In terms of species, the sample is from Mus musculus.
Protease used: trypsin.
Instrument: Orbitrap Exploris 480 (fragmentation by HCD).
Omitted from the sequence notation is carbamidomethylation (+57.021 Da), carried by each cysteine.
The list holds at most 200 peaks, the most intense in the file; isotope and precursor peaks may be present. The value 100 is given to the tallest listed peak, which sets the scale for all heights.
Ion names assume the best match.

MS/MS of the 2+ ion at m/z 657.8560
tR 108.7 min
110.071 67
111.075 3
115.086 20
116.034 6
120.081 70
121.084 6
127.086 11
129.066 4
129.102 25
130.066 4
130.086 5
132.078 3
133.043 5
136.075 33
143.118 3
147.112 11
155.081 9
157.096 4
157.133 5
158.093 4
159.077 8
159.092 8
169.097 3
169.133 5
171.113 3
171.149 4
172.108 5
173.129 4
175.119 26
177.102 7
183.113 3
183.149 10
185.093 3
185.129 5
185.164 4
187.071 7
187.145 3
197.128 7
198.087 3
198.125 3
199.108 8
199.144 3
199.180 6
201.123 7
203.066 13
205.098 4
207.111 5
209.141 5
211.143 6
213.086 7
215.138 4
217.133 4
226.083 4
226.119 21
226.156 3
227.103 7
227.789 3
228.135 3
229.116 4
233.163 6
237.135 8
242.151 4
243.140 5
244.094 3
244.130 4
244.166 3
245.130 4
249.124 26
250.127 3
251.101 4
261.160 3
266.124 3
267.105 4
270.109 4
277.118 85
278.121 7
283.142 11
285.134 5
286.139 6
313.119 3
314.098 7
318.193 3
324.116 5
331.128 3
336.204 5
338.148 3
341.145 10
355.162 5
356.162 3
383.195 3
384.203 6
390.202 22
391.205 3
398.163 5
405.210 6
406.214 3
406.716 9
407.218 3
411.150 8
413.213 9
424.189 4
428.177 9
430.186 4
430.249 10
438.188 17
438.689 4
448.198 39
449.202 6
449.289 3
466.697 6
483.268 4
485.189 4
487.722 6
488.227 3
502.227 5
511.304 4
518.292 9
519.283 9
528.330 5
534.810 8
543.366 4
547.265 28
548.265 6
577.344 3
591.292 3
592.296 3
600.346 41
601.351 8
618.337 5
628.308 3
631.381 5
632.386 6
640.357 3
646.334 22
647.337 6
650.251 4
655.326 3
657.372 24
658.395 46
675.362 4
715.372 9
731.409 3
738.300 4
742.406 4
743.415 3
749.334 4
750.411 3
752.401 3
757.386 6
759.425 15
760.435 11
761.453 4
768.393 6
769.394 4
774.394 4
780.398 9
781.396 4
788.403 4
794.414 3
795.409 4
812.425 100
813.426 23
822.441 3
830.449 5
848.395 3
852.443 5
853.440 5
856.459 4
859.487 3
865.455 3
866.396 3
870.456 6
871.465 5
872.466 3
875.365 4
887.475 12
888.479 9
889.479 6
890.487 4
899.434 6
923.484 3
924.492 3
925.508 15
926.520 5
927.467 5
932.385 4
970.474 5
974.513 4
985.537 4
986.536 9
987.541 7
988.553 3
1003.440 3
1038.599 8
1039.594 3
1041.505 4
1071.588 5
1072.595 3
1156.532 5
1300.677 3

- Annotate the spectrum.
  120.081: imm F, 121.084: imm F isotope, 158.093: y1-NH3, 175.119: y1, 249.124: a2, 250.127: a2 isotope, 270.109: PDG internal, 277.118: b2, 278.121: b2 isotope, 286.139: DGL internal, 383.195: LPDG internal, 390.202: b3, 391.205: b3 isotope, 406.716: y8++, 407.218: y8++ isotope, 413.213: y4-NH3, 600.346: b5, 601.351: b5 isotope, 715.372: b6, 794.414: y8-H2O, 812.425: y8, 813.426: y8 isotope, 925.508: y9, 1038.599: y10, 1039.594: y10 isotope

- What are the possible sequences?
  {"FEILPDGLPSAR": "firm, 99%"}
Probably co-isolated: FLLHQETLPEQLLTER (3+), giving 261.160: b2, 405.210: y3, 511.304: b4, 518.292: y4, 631.381: y5, 888.479: y7, 985.537: y8